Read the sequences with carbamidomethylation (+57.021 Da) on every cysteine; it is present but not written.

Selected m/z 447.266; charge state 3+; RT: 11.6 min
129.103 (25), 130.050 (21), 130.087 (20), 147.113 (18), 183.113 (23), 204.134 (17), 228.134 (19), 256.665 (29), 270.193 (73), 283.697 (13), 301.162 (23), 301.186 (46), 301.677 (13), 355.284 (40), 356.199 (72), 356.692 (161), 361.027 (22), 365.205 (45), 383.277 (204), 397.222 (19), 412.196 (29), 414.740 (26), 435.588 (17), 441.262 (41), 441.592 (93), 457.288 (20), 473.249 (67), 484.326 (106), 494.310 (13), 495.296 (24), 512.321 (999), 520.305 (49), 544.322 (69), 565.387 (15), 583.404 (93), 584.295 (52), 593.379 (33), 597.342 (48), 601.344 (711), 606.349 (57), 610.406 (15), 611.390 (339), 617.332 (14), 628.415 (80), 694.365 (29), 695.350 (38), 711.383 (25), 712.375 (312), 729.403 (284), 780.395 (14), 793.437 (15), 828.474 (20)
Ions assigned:
- 129.103: y1-H2O
- 130.087: y1-NH3
- 147.113: y1
- 204.134: y2
- 228.134: internal VQ
- 256.665: b4^2+
- 270.193: b2
- 301.162: internal GSR
- 301.186: y3
- 355.284: a3
- 356.199: y7-H2O^2+
- 356.692: y7-NH3^2+
- 365.205: y7^2+
- 383.277: b3
- 414.740: y8^2+
- 441.262: parent-H2O^3+
- 441.592: parent-NH3^3+
- 457.288: y4
- 484.326: a4
- 494.310: b4-H2O
- 495.296: b4-NH3
- 512.321: b4
- 520.305: b9^2+
- 544.322: y5
- 593.379: b5-H2O
- 597.342: b11^2+
- 601.344: y6
- 611.390: b5
- 712.375: y7-NH3
- 729.403: y7
- 828.474: y8
Call: RLLEVQGSRPGK [confident]
Mods: none
Elemental formula: C57H102N20O17
Intensity explained: 86%
Observed mass: 1338.776 Da

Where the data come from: In terms of species, the sample is from Homo sapiens. Fragmentation type: HCD.